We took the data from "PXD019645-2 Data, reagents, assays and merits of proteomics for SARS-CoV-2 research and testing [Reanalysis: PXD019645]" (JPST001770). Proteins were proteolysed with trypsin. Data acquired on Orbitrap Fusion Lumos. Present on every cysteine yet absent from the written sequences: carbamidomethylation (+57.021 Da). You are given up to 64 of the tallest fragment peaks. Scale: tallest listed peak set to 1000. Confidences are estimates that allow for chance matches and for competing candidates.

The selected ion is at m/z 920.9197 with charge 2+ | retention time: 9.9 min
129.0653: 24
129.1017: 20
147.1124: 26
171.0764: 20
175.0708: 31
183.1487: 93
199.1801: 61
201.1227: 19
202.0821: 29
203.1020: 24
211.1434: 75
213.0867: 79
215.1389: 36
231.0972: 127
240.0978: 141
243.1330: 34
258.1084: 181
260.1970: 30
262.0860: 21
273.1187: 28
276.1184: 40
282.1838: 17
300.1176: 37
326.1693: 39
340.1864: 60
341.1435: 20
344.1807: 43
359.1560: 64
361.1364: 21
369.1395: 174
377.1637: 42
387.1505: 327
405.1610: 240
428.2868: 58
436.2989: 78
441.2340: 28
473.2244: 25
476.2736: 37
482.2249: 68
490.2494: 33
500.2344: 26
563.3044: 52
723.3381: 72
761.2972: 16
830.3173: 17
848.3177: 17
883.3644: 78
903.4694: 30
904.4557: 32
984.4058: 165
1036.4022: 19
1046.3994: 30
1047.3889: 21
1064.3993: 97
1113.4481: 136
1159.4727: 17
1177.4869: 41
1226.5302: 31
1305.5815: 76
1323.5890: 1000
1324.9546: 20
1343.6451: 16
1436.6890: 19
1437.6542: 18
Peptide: SSTEIPLETCCSSELK
Reliability: high
Chemical formula: C74H125N19O31S2; Precursor error: +1.0 ppm; Explained intensity: 72%; Backbone bonds with an ion: 13 of 15; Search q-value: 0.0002; Precursor neutral mass: 1839.825 Da; Residues whose order the peaks leave open: S13-E14
Interpreted peaks:
ion	m/z
y(1)-H2O	129.10
y(1)	147.11
b(2)	175.07
internal IP-CO	183.15
internal TE-CO	203.10
internal IP	211.14
internal TE-H2O	213.09
internal EI-CO	215.14
internal TE	231.10
internal EI	243.13
b(3)-H2O	258.11
y(2)	260.20
internal TC	262.09
b(3)	276.12
internal TEI-H2O	326.17
internal EIP	340.19
internal TEI	344.18
a(4)	377.16
b(4)-H2O	387.15
b(4)	405.16
internal TEIP	441.23
y(4)	476.27
b(5)-H2O	500.23
y(5)	563.30
y(6)	723.34
internal PLETCC	761.30
y(7)	883.36
y(8)	984.41
y(9)	1113.45
y(10)	1226.53
y(11)-H2O	1305.58
y(11)	1323.59
y(12)	1436.69